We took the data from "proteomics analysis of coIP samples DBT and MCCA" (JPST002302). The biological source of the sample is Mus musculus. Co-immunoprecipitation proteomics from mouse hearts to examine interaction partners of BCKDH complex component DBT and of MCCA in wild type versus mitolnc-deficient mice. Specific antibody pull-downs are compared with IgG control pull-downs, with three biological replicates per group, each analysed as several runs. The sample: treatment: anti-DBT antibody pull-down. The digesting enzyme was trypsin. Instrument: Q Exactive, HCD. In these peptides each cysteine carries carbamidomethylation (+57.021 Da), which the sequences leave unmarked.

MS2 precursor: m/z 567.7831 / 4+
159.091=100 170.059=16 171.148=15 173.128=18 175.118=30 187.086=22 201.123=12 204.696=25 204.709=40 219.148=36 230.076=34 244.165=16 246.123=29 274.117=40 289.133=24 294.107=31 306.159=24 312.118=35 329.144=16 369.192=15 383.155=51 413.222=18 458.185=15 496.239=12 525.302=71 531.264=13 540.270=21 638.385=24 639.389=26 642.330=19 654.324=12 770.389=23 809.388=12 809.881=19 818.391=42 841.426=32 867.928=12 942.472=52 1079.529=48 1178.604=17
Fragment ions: 175.118 y1, 413.222 y3, 642.330 y5, 770.389 y6, 841.426 y7, 942.472 y8, 1079.529 y9, 540.270 y9++, 1178.604 y10, 654.324 y11++, 818.391 y14++, 867.928 y15++, 201.123 b2, 531.264 y9-H2O++, 809.388 y14-H2O++, 809.881 y14-NH3++, 369.192 b3-H2O, 173.128 a2, 230.076 internal N[+0.9840]N, 246.123 internal SW-CO, 274.117 internal SW, 329.144 internal VN[+0.9840]N, 458.185 internal N[+0.9840]NVE, 159.091 immonium W
Best candidate: ISWFVN[+0.9840]NVEVHTAQTQTHR, 0.50; alternatively ISWFVNN[+0.9840]VEVHTAQTQTHR, 0.45
Same sequence; the site is what is uncertain.